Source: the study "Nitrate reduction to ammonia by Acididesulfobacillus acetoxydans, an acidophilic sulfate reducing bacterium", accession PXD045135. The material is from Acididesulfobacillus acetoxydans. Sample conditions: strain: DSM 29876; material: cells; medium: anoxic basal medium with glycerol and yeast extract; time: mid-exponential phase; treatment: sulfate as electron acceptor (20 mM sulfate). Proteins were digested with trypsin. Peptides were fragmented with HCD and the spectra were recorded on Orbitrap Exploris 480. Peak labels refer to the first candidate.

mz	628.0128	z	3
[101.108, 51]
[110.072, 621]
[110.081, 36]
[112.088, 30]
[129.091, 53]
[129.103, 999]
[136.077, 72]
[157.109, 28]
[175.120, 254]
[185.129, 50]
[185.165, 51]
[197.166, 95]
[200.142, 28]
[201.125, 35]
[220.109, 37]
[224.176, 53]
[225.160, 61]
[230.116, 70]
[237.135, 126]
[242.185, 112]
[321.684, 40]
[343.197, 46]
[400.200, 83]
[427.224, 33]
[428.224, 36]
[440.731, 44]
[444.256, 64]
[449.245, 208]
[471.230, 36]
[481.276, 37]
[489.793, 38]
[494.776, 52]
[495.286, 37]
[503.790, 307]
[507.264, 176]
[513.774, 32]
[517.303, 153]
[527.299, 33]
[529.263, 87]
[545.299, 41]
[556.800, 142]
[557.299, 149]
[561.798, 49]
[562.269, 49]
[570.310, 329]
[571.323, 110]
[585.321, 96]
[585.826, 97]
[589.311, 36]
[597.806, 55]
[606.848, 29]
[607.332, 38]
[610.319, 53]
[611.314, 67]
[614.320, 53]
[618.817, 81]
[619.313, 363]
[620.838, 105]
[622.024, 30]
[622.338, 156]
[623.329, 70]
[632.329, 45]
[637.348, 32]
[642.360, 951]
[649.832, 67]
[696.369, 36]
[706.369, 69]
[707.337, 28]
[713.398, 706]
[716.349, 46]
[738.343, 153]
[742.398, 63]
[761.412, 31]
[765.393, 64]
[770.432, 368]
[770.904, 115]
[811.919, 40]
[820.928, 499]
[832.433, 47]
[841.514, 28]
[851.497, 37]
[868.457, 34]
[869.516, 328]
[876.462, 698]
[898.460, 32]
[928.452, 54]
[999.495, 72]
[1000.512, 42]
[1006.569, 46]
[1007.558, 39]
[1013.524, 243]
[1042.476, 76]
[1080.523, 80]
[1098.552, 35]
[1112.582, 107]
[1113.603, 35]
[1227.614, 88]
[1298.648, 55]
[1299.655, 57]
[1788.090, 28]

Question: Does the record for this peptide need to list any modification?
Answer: No, none.

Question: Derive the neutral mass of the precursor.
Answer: Result 1881.017 Da; calc: (m/z − 1.00728) × 3.

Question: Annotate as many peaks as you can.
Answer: 642.360: y6, 713.398: y7, 876.462: y8, 110.072: imm(H), 820.928: y16^2, 770.432: b8, 869.516: b9, 503.790: b10^2, 175.120: y1, 1013.524: y9, 507.264: y9^2, 622.338: precursor-NH3^3, 557.299: y10^2 iso1, 556.800: y10^2, 237.135: internal VH, 242.185: b2, 1112.582: y10, 620.838: b12^2, 585.826: b11^2 iso1, 585.321: b11^2, 1227.614: y11, 400.200: internal VHY, 136.077: imm(Y), 230.116: internal TGA, 706.369: y13^2, 649.832: y12^2, 444.256: y4, 225.160: b2-NH3, 1299.655: y12 iso1, 1298.648: y12, 614.320: y11^2, 224.176: b2-H2O, 494.776: b10-H2O^2, 101.108: a1, 185.129: internal AL, 1006.569: b10, 343.197: internal LTGA, 545.299: y5, 811.919: y16-H2O^2, 321.684: y6^2, 851.497: b9-H2O, 696.369: y7-NH3, 868.457: y17-H2O^2, 527.299: y5-H2O, 427.224: y4-NH3, 112.088: imm(R-NH3), 841.514: a9, 157.109: y1-H2O

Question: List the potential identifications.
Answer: KLTGALADVHYAPTPTAR (99%)

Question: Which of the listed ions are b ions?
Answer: b2, b8, b9, b10, b11 and b12.

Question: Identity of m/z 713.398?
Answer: m/z 713.398, ion y7, the last 7 residues (APTPTAR), charge 1+.